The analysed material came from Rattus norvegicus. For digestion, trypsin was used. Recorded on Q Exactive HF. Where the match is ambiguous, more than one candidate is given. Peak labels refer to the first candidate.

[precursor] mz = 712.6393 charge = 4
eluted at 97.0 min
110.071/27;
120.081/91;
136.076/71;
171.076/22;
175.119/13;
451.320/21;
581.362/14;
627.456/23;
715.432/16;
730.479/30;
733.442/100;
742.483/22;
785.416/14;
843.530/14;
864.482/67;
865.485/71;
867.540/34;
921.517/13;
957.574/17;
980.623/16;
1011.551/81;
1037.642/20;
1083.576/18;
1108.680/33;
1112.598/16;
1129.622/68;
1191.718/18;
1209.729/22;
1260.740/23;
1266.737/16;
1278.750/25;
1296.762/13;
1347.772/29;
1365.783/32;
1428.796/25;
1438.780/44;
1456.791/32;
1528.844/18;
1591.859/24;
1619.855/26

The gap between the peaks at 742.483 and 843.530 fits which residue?
Subtraction gives 101.047, which matches the residue mass of threonine (T) (101.048).

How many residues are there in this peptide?
The peptide is 24 residues long.

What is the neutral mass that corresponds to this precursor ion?
2846.528 Da = 4 × (m/z − 1.00728).

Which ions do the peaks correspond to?
y1 (175.119); y5 (627.456); y6 (742.483); y7 (843.530); y8 (957.574); y10 (1129.622); b5 (730.479); b6 (867.540); b7 (980.623); b8 (1037.642); b9 (1108.680); b10 (1209.729); b11 (1296.762); b12 (1456.791); b13 (1619.855); y10-NH3 (1112.598); b10-H2O (1191.718); b11-H2O (1278.750); b12-H2O (1438.780); a12 (1428.796); a13 (1591.859); immonium H (110.071); immonium Y (136.076)

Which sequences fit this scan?
- [+304.2071]-AAGIIHLGATSC[+57.0215]YVGDNTDLIILR 99%

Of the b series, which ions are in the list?
b5, b6, b7, b8, b9, b10, b11, b12 and b13.